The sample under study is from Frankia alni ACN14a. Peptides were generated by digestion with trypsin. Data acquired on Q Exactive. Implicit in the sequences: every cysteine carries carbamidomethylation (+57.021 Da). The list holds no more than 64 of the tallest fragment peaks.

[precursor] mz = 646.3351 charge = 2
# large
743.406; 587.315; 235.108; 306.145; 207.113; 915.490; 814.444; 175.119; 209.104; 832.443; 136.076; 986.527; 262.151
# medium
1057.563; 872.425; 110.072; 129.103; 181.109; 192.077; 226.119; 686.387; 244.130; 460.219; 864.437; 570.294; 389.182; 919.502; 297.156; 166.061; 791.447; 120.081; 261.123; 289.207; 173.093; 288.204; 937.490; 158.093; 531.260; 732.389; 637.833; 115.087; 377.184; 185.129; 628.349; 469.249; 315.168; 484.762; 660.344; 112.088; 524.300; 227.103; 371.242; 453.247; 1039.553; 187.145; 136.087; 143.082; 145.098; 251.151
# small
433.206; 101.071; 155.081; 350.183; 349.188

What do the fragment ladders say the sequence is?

At charge 2+, a precursor m/z of 646.3351 gives a neutral mass of 1290.656 Da.

With water plus a proton (19.018) as the starting point, the y ladder from the C-terminus reads:
y1 175.119: +156.101 = R
y2 262.151: +87.032 = S
y? 587.315: +325.164 = unidentified residues
y? 686.387: +99.072 = V
y? 743.406: +57.019 = G
y? 814.444: +71.038 = A
y? 915.490: +101.046 = T
y? 986.527: +71.037 = A
y? 1057.563: +71.036 = A
MH+ minus the last y ion: 234.10 = a gap (could be A + Y, or F + S, or H + P, in either order)

b series | from N-terminus | start H+ (1.007):
b2 235.108: +234.101 = a gap (could be A + Y, or F + S, or H + P, in either order)
b3 306.145: +71.037 = A
b4 377.184: +71.039 = A

So far the sequence reads <gap 234.101>AATAGV<gap 325.164>SR, with masses in place of the unread parts.

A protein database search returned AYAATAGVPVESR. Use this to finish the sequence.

234.101: AY, 234.100 by calculation
325.164: PVE, 325.164 by calculation
The whole peptide comes to 1290.657 Da, against 1290.656 measured.

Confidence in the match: 0.99
Peaks accounted for: 112.09 imm(R-17); 115.09 AA-28 internal; 136.08 imm(Y); 143.08 AA internal; 145.10 AT-28 internal; 155.08 AT-18 internal; 158.09 y1-17; 173.09 AT internal; 175.12 y1; 207.11 a2; 226.12 AAT-18 internal; 235.11 b2; 244.13 AAT internal; 262.15 y2; 306.15 b3; 315.17 AATA internal; 349.19 a4; 377.18 b4; 460.22 b5-18; 484.76 y10-18^2; 531.26 b6-18; 570.29 y5-17; 587.32 y5; 686.39 y6; 743.41 y7; 814.44 y8; 915.49 y9; 986.53 y10; 1039.55 y11-18; 1057.56 y11